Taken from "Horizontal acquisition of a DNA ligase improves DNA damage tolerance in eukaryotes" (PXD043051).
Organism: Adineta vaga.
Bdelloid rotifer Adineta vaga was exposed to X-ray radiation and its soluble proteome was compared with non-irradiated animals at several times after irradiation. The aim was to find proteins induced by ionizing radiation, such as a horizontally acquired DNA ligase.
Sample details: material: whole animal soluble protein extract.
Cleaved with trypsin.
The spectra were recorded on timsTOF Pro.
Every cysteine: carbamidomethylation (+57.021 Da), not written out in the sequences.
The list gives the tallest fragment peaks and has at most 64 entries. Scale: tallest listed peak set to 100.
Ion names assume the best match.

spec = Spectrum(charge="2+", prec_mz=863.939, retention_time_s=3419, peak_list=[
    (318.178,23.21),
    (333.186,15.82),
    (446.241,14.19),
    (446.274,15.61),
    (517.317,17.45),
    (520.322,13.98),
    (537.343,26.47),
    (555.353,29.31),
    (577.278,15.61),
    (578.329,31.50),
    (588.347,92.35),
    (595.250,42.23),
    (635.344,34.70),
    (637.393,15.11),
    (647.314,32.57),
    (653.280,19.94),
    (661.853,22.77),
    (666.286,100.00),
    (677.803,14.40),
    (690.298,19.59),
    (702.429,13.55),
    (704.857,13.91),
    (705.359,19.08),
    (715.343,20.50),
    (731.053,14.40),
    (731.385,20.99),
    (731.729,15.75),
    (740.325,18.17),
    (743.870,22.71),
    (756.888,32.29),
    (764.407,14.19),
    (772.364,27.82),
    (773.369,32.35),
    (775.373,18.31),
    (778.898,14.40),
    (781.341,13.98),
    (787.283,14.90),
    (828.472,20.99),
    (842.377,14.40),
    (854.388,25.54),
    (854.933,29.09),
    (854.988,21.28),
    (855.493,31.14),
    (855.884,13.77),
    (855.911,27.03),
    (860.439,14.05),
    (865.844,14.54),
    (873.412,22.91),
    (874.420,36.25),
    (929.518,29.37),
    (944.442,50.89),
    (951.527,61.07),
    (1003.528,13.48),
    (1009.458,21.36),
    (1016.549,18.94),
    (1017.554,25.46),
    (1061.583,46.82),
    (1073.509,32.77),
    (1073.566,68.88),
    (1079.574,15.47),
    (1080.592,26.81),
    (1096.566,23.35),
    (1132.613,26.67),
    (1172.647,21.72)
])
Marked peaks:
m/z 318.178: y3
m/z 578.329: y5
m/z 595.250: b5
m/z 635.344: y11++
m/z 666.286: b6
m/z 756.888: y13++
m/z 764.407: y6
m/z 854.933: precursor-H2O++
m/z 1061.583: y9
m/z 1132.613: y10
Top candidate: VDNEHAPVTWFINGK
Conf.: secure
Mods: none
Calculated mass: 1725.8475 Da
Share of listed intensity explained: 23%
Bonds covered: 7 of 14
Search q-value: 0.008
Measured neutral mass: 1725.863 Da
Probably co-isolated: VAFSNQQSYIAAISAR, 2+, precursor 863.45. Ions: y4 446.274, y6 588.347, b6 647.314, b7 775.373, y9 951.527